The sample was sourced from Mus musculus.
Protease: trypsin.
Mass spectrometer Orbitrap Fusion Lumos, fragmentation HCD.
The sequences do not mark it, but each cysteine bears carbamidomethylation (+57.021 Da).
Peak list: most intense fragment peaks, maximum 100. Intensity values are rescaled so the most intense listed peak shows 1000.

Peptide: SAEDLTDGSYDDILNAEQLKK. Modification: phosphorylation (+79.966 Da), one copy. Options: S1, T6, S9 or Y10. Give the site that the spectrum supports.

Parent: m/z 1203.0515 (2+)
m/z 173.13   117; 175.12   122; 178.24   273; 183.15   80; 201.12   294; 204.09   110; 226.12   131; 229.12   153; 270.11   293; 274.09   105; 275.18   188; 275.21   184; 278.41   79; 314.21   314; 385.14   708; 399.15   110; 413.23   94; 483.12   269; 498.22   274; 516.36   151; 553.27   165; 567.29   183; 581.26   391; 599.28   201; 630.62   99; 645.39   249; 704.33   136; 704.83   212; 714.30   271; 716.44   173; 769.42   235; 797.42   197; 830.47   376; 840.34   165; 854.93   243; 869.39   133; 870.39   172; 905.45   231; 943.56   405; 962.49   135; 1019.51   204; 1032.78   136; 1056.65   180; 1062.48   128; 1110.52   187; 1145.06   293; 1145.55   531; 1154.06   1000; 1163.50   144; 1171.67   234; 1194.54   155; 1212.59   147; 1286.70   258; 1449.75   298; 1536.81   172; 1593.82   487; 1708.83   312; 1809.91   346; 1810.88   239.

The modification sits at S1, so the peptide is S[Phospho]AEDLTDGSYDDILNAEQLKK. The ion evidence from b4 at 483.12, y16²⁺ at 905.45 and y16 at 1809.91 matches a modified S1 and not a modification on T6. y14 at 1593.82, y15 at 1708.83 and y16 at 1809.91 can be matched with the modification on S1, but not with it on S9. y14 at 1593.82, y15 at 1708.83 and y16 at 1809.91 can be matched with the modification on S1, but not with it on Y10.

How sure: very high, 99%
Ions assigned:
ion	m/z
internal-DL-CO	201.12
internal-DL	229.12
b3-H3PO4	270.11
y2	275.21
b4-H3PO4	385.14
b4	483.12
b5-H3PO4	498.22
y4	516.36
b6-H3PO4	599.28
y5	645.39
b7-H3PO4	714.30
y6	716.44
y14²⁺	797.42
y7	830.47
y15²⁺	854.93
y16²⁺	905.45
y8	943.56
y18²⁺	1019.51
y9	1056.65
parent-H3PO4²⁺	1154.06
y10	1171.67
parent-NH3²⁺	1194.54
y11	1286.70
y12	1449.75
y13	1536.81
y14	1593.82
y15	1708.83
y16	1809.91